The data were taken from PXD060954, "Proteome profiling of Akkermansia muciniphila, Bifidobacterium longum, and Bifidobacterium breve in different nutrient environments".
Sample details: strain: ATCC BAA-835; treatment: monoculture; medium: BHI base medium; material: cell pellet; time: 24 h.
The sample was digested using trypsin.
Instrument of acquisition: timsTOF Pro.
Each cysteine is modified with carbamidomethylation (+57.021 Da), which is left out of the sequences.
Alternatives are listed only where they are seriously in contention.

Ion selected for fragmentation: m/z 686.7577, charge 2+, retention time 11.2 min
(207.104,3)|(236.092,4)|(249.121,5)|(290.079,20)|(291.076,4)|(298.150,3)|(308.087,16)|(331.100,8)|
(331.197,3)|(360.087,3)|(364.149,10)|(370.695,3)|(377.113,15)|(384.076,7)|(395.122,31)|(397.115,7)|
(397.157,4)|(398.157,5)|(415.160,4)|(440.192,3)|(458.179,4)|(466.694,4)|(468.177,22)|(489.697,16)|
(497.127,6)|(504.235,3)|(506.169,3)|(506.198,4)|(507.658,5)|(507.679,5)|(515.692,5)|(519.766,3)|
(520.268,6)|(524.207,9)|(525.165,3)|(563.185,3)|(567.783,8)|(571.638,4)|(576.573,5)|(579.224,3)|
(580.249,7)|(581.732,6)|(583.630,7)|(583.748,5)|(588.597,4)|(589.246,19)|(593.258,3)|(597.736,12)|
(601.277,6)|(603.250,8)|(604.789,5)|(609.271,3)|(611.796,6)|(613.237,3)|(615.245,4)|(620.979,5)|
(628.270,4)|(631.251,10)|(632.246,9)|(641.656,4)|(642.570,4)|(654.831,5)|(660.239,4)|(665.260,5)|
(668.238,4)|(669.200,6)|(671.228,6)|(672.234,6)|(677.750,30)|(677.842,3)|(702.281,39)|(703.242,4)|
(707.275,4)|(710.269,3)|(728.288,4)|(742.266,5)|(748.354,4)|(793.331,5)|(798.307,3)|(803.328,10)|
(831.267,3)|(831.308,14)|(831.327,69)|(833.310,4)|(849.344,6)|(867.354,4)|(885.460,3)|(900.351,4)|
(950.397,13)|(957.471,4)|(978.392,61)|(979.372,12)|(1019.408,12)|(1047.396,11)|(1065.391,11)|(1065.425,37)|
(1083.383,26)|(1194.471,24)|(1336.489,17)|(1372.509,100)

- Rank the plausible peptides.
  SENHYAEFSEC
Chance of being right: 99%
Not ruled out: none found

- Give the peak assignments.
  290.079 y2-18
308.087 y2
364.149 YAE internal
377.113 y3-18
395.122 y3
468.177 b4
489.697 b8^2+
524.207 b9-18^2+
597.736 b10^2+
603.250 a5
613.237 b5-18
631.251 b5
671.228 y5
677.750 precursor-18^2+
702.281 b6
742.266 y6
803.328 a7
831.327 b7
950.397 a8
978.392 b8
1047.396 b9-18
1065.425 b9
1194.471 b10
1372.509 precursor

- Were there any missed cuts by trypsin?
  Missed cleavages: none.